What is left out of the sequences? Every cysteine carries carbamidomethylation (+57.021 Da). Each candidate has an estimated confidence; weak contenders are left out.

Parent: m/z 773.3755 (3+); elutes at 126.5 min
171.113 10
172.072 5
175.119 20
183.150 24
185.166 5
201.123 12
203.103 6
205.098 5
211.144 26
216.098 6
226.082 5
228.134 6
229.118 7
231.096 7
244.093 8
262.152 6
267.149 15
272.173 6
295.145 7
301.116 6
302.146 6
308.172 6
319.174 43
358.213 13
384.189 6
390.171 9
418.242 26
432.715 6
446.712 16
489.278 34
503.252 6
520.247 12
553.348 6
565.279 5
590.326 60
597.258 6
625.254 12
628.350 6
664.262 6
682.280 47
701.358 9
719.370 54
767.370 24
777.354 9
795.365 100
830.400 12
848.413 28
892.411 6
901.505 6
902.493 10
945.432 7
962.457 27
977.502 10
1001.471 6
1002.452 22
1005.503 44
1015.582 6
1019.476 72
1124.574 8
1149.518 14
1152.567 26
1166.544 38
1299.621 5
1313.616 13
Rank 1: TEQEHGIPLFFGNEETAVGSR
Probability: 0.99
Mass error: +3.1 ppm | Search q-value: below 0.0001 | Measured neutral mass: 2317.105 Da
Identified fragments:
mz,ion
795.365,b7
1019.476,y10
590.326,y6
719.370,y7
682.280,b6
1005.503,b9
319.174,y3
1166.544,y11
489.278,y5
848.413,y8
962.457,y9
418.242,y4
211.144,int(IP)
1152.567,b10
767.370,parent-H2O^3+
183.150,int(IP-CO)
1002.452,y10-NH3
175.119,y1
446.712,b8^2+
267.149,int(FF-CO)
1149.518,y11-NH3
1313.616,y12
358.213,int(PLF)
830.400,y8-H2O
625.254,b5
977.502,a9
171.113,int(GI)
777.354,b7-H2O
701.358,y7-H2O
1124.574,a10
244.093,int(NE)
945.432,y9-NH3
231.096,b2
295.145,int(FF)
892.411,b8
228.134,int(AVG)
302.146,y3-NH3
262.152,y2
503.252,b9^2+
308.172,int(HGI)
216.098,int(NE-CO)
1001.471,y10-H2O
664.262,b6-H2O
203.103,a2
301.116,int(GNE)
205.098,int(FG)
226.082,int(NE-H2O)
172.072,int(GN)
1299.621,b11

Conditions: The study covers Caenorhabditis elegans and Homo sapiens. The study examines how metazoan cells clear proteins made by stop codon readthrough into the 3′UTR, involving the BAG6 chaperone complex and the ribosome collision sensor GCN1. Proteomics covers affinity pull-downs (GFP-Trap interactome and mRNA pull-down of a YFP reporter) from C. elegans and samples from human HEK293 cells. Digestion was done with trypsin. The instrument was Q Exactive HF, and the fragmentation method was HCD.